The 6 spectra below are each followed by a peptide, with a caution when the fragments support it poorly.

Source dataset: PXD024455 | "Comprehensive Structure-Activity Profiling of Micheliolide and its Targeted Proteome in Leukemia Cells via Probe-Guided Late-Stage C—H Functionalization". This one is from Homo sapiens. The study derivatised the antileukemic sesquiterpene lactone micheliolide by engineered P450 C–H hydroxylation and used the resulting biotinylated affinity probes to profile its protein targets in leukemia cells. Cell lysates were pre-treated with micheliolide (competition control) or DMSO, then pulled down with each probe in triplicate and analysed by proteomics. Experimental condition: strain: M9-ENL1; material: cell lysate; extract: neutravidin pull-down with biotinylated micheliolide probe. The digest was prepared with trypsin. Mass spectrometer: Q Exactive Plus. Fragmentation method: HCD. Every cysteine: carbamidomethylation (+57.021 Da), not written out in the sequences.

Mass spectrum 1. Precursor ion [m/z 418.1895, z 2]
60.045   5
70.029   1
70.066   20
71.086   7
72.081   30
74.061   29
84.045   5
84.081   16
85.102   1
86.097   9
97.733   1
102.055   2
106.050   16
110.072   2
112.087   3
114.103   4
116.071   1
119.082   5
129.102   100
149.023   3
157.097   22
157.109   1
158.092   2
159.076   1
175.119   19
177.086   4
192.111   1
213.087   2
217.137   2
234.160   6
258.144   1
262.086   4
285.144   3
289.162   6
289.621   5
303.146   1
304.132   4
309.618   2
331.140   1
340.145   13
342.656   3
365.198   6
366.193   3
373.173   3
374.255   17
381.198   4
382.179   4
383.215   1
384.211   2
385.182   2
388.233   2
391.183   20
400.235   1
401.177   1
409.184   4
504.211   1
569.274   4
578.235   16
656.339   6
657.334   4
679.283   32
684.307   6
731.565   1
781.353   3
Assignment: GVTCENR
Confidence: leaning, 80%
Also possible: anything else - doubtful, 20%
Neutral mass: 834.364 Da
Matched peaks: 72.081 = imm(V), 74.061 = imm(T), 84.045 = imm(E-18), 102.055 = imm(E), 112.087 = imm(R-17), 129.102 = a2, 157.097 = b2, 157.109 = y1-18, 158.092 = y1-17, 175.119 = y1, 258.144 = b3, 262.086 = internal TC, 289.162 = y2, 289.621 = y4(2+), 331.140 = y5-18(2+), 340.145 = y5(2+), 401.177 = y3-17, 409.184 = precursor-18(2+), 578.235 = y4, 679.283 = y5

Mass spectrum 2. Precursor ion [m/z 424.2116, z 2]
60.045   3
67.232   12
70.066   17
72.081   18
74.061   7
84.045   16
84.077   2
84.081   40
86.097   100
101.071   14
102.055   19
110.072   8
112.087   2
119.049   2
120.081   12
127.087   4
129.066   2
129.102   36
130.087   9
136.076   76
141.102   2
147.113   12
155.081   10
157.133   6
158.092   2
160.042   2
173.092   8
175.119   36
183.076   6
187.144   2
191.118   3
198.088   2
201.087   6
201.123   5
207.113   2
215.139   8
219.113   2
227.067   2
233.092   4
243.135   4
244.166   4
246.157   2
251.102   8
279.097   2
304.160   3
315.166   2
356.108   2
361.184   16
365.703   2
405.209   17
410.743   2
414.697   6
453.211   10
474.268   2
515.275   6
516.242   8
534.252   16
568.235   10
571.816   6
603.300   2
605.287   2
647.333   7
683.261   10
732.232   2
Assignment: EALETER
Confidence: confident, 98%
Also possible: none
Formula: C34H58N10O15
Calculated monoisotopic mass: 846.4083 Da
Explained intensity: 38%
Backbone bonds with an ion: 5 of 6
Organism: Homo sapiens
Neutral mass: 846.409 Da
Residues whose order the peaks leave open: E1-A2
Matched peaks: 74.061 = imm(T), 84.045 = imm(E-18), 86.097 = imm(L/I), 102.055 = a1, 112.087 = imm(R-17), 158.092 = y1-17, 173.092 = a2, 175.119 = y1, 183.076 = b2-18, 201.087 = b2, 304.160 = y2, 315.166 = y5-18(2+), 405.209 = y3, 516.242 = y4-18, 534.252 = y4, 647.333 = y5

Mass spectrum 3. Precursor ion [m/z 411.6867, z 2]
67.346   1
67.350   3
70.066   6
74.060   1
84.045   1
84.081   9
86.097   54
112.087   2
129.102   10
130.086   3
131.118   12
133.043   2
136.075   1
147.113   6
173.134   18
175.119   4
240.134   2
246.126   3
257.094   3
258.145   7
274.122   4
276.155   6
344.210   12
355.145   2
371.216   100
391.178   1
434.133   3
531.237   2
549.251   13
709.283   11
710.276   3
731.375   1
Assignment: LCGTDEK
Confidence: confident, 99%
Also possible: none
Formula: C32H55N9O14S
Calculated monoisotopic mass: 821.3589 Da
Explained intensity: 45%
Backbone bonds with an ion: 5 of 6
Organism: Homo sapiens
Neutral mass: 821.359 Da
Residues whose order the peaks leave open: G3-T4
Matched peaks: 74.060 = imm(T), 84.045 = imm(E-18), 84.081 = imm(K-17), 86.097 = imm(L/I), 129.102 = y1-18, 130.086 = y1-17, 133.043 = imm(C(cam)), 147.113 = y1, 246.126 = a2, 258.145 = y2-18, 274.122 = b2, 276.155 = y2, 355.145 = y6(2+), 391.178 = y3, 434.133 = internal CGTD, 531.237 = y5-18, 549.251 = y5, 709.283 = y6

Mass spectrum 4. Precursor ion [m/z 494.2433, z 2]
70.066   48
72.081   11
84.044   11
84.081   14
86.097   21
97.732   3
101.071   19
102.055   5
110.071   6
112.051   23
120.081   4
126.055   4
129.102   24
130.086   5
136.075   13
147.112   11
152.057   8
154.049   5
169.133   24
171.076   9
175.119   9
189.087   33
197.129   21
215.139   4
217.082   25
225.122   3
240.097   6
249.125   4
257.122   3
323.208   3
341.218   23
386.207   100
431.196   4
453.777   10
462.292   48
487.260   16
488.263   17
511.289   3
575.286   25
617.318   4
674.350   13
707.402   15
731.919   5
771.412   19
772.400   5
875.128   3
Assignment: SEPVSM(ox)PPK
Confidence: confident, 99%
Also possible: none
Formula: C42H70N10O15S
Calculated monoisotopic mass: 986.4743 Da
Explained intensity: 61%
Backbone bonds with an ion: 5 of 8
Organism: Homo sapiens
Neutral mass: 986.472 Da
Residues whose order the peaks leave open: S1-E2, S5-M6
Matched peaks: 70.066 = imm(P), 72.081 = imm(V), 84.044 = imm(E-18), 84.081 = imm(K-17), 102.055 = imm(E), 129.102 = y1-18, 130.086 = y1-17, 147.112 = y1, 169.133 = internal PV-28, 189.087 = a2, 197.129 = internal PV, 217.082 = b2, 323.208 = y3-18, 341.218 = y3, 386.207 = y7(2+), 431.196 = internal PVSM(ox), 511.289 = y5-64, 575.286 = y5, 674.350 = y6, 771.412 = y7

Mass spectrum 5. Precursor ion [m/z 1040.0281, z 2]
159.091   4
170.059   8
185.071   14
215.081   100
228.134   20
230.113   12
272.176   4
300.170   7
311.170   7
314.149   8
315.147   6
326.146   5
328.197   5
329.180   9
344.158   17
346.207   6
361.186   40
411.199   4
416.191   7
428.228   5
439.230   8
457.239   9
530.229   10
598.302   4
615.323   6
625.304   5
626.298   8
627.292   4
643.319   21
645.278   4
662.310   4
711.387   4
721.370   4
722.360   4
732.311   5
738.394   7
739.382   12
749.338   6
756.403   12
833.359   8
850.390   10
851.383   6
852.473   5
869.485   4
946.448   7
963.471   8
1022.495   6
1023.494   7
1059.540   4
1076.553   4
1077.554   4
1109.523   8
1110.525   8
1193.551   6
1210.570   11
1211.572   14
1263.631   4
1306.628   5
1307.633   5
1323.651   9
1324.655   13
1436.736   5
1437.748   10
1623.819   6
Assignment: (pyro)-QSLAQAAAQEAGTLLDAGQPR
Confidence: fairly confident, 90%
Also possible: none
Formula: C87H143N27O32
Calculated monoisotopic mass: 2078.0392 Da
Explained intensity: 28%
Backbone bonds with an ion: 5 of 20
Organism: Homo sapiens
Neutral mass: 2078.042 Da
Residues whose order the peaks leave open: Q1-G12, D16-Q19, P20-R21
Matched peaks: 230.113 = internal AGT, 272.176 = y2, 625.304 = y6-18, 626.298 = y6-17, 643.319 = y6, 738.394 = y7-18, 739.382 = y7-17, 756.403 = y7, 869.485 = y8, 1109.523 = b12, 1110.525 = b12+i, 1193.551 = b13-17, 1210.570 = b13, 1211.572 = b13+i, 1306.628 = b14-17, 1307.633 = b14-17+i, 1323.651 = b14, 1324.655 = b14+i, 1436.736 = b15

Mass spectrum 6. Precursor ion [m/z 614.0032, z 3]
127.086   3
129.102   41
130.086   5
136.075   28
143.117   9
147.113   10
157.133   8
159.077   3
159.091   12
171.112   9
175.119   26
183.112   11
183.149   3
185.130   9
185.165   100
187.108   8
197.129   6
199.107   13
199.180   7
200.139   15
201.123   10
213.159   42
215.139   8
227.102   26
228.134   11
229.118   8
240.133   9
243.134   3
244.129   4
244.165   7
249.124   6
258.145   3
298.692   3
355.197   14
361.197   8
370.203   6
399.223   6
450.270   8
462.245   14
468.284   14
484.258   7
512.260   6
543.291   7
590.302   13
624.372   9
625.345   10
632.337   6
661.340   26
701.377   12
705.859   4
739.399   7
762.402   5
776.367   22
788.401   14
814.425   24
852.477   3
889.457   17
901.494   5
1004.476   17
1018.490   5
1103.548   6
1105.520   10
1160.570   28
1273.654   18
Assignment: VLPEKLGVDLDAQTWR
Confidence: confident, 99%
Also possible: none
Formula: C83H134N22O25
Calculated monoisotopic mass: 1838.9890 Da
Explained intensity: 63%
Backbone bonds with an ion: 13 of 15
Organism: Homo sapiens
Neutral mass: 1838.988 Da
Residues whose order the peaks leave open: V1-L2, P3-E4
Matched peaks: 143.117 = internal LG-28, 159.091 = imm(W), 171.112 = internal LG, 175.119 = y1, 185.165 = a2, 199.107 = internal PE-28, 201.123 = internal DL-28, 213.159 = b2, 227.102 = internal PE, 229.118 = internal DL, 240.133 = internal EK-18, 258.145 = internal EK, 355.197 = internal PEK, 361.197 = y2, 462.245 = y3, 468.284 = internal LPEK, 590.302 = y4, 624.372 = internal PEKLGV, 661.340 = y5, 701.377 = y12(2+), 776.367 = y6, 814.425 = y14(2+), 889.457 = y7, 1004.476 = y8, 1103.548 = y9, 1160.570 = y10, 1273.654 = y11